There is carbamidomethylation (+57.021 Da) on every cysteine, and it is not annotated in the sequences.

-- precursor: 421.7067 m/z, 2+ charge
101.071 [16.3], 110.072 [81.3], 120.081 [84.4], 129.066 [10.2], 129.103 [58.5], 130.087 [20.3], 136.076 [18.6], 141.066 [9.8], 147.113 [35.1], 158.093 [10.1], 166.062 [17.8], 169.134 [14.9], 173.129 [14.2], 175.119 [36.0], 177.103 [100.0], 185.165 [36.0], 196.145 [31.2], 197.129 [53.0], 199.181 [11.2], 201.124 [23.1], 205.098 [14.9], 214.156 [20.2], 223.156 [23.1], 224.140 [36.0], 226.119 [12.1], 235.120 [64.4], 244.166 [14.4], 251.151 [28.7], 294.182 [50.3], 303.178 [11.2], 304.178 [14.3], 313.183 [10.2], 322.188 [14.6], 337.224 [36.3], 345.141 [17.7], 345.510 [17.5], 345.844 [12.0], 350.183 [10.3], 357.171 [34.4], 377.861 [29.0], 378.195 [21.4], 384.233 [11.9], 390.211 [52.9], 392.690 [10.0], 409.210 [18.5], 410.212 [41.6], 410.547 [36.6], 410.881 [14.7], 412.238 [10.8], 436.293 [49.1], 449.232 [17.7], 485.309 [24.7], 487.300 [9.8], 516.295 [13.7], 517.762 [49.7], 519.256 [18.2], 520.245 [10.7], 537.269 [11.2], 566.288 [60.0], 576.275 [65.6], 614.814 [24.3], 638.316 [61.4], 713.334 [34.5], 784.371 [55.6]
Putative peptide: GFTQDFK
Conf.: 0.99
Mods: none
Elemental formula: C39H55N9O12
Theoretical neutral mass: 841.3970 Da
Precursor mass error: +2.2 ppm
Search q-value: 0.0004
Neutral mass: 841.399 Da
Stretches of unproven order: G1-F2
Identified fragments:
101.071 [16.3] = Imm-Q, 110.072 [81.3] = ?, 120.081 [84.4] = Imm-F, 129.066 [10.2] = ?, 129.103 [58.5] = y(1)-H2O, 130.087 [20.3] = y(1)-NH3, 136.076 [18.6] = ?, 141.066 [9.8] = ?, 147.113 [35.1] = y(1), 158.093 [10.1] = ?, 166.062 [17.8] = ?, 169.134 [14.9] = ?, 173.129 [14.2] = ?, 175.119 [36.0] = ?, 177.103 [100.0] = a(2), 185.165 [36.0] = ?, 196.145 [31.2] = ?, 197.129 [53.0] = ?, 199.181 [11.2] = ?, 201.124 [23.1] = ?, 205.098 [14.9] = b(2), 214.156 [20.2] = ?, 223.156 [23.1] = ?, 224.140 [36.0] = ?, 226.119 [12.1] = ?, 235.120 [64.4] = ?, 244.166 [14.4] = ?, 251.151 [28.7] = ?, 294.182 [50.3] = y(2), 303.178 [11.2] = ?, 304.178 [14.3] = ?, 313.183 [10.2] = ?, 322.188 [14.6] = ?, 337.224 [36.3] = ?, 345.141 [17.7] = internal TQD, 345.510 [17.5] = ?, 345.844 [12.0] = ?, 350.183 [10.3] = ?, 357.171 [34.4] = ?, 377.861 [29.0] = ?, 378.195 [21.4] = ?, 384.233 [11.9] = ?, 390.211 [52.9] = ?, 392.690 [10.0] = ?, 409.210 [18.5] = y(3), 410.212 [41.6] = ?, 410.547 [36.6] = ?, 410.881 [14.7] = ?, 412.238 [10.8] = ?, 436.293 [49.1] = ?, 449.232 [17.7] = ?, 485.309 [24.7] = ?, 487.300 [9.8] = ?, 516.295 [13.7] = ?, 517.762 [49.7] = ?, 519.256 [18.2] = y(4)-H2O, 520.245 [10.7] = y(4)-NH3, 537.269 [11.2] = y(4), 566.288 [60.0] = ?, 576.275 [65.6] = ?, 614.814 [24.3] = ?, 638.316 [61.4] = y(5), 713.334 [34.5] = ?, 784.371 [55.6] = ?
Another precursor seems to contribute: QLIVPPHLAHGESGAR, charge 4, m/z 421.24; its peaks: 175.119 [y(1)]; 303.178 [y(3)]; 390.211 [y(4)]; 576.275 [y(6)]; 713.334 [y(7)]; 784.371 [y(8)]

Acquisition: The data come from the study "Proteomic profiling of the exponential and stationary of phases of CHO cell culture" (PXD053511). The sample was taken from Cricetulus griseus. Cells treated briefly with cycloheximide, pelleted, RIPA lysis with sonication, semi-automated SP3 tryptic digestion; nano-LC C18 (50 cm PepMap) 140 min gradient, Orbitrap Eclipse positive-mode DDA with HCD, Orbitrap MS2. Sample details: strain: CHO-K1GS (non-antibody producing); material: cell pellet; medium: CD FortiCHO with 4 mM L-glutamine; treatment: cycloheximide before harvest; dose: 100 µg/ml for 5 min; time: 96 h (exponential phase). Proteins were cut into peptides with trypsin. Fragment spectra were generated by HCD and measured on Orbitrap Eclipse.